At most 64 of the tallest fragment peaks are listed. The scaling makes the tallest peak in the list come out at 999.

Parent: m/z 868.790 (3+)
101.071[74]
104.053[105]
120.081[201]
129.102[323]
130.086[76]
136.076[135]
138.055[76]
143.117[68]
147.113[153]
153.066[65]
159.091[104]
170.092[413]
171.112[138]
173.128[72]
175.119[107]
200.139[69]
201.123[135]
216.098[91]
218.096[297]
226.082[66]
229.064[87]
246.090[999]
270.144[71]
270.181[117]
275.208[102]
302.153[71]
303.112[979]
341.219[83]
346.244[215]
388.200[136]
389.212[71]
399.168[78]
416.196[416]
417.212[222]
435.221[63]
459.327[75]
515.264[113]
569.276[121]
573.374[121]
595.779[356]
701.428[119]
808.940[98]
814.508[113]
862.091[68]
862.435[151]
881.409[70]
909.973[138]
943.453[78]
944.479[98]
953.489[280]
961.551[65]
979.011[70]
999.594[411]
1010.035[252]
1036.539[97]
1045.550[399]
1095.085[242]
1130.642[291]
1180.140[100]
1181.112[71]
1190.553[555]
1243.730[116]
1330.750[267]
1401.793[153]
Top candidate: NMGLVALSSDNTASLMGQLQNIAKK [0.99]
Elemental formula: C109H190N32O37S2
Matched intensity: 73%
Protein: T-complex protein 11 homolog (TCP11, Q8WWU5)
Location: 394-418
Fragment assignments: imm. Q 101.071; imm. M 104.053; y1-H2O 129.102; y1-NH3 130.086; int GL-CO 143.117; y1 147.113; int GL 171.112; int LS-CO 173.128; int AK 200.139; int LS 201.123; int NT 216.098; a2 218.096; b2-NH3 229.064; b2 246.090; int GLV 270.181; y2 275.208; int MGL 302.153; b3 303.112; int GLVA 341.219; y3 346.244; a4 388.200; b4-NH3 399.168; b4 416.196; y4 459.327; b5 515.264; b6-NH3 569.276; y5 573.374; y6 701.428; y15^2 808.940; y7 814.508; y17^2 909.973; y18-H2O^2 944.479; y18^2 953.489; y9 999.594; y19^2 1010.035; y20-H2O^2 1036.539; y20^2 1045.550; y21^2 1095.085; y10 1130.642; y23^2 1180.140; y11 1243.730; y12 1330.750; y13 1401.793

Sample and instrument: The origin of the sample is Homo sapiens. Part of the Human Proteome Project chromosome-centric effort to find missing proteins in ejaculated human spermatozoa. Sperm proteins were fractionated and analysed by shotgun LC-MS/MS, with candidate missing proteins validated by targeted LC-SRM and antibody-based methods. Proteins were digested with trypsin. Precursor fragmentation: HCD.